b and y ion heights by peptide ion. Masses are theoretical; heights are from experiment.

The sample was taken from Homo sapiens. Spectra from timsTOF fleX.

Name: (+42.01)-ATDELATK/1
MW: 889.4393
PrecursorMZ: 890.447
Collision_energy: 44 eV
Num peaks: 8
248.160 50 y2
319.198 100 y3
432.282 53 y4
459.172 28 b4
572.256 9 b5
643.293 65 b6
676.351 10 y6
744.341 53 b7

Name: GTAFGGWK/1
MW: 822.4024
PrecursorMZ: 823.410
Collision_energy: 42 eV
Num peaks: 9
333.192 59 y2
390.214 95 y3
434.203 49 b5
447.235 100 y4
491.225 77 b6
594.303 55 y5
665.341 50 y6
677.304 92 b7
766.388 47 y7

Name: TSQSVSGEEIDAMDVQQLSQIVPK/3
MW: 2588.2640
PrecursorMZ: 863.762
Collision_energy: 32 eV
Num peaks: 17
244.166 100 y2
343.234 26 y3
456.318 52 y4
456.779 62 y8++
503.246 24 b5
584.377 58 y5
647.299 26 b7
671.409 51 y6
776.342 51 b8
784.493 26 y7
905.385 58 b9
912.551 30 y8
971.993 37 y17++
1018.469 34 b10
1040.610 17 y9
1133.496 13 b11
1137.070 9 y21++

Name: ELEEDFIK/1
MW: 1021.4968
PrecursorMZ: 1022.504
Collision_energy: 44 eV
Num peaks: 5
260.197 70 y2
616.246 36 b5
651.335 87 y5
763.314 100 b6
893.461 30 y7

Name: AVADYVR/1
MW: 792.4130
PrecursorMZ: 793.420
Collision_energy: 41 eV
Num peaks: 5
437.251 52 y3
520.240 26 b5
552.278 49 y4
619.309 20 b6
623.315 100 y5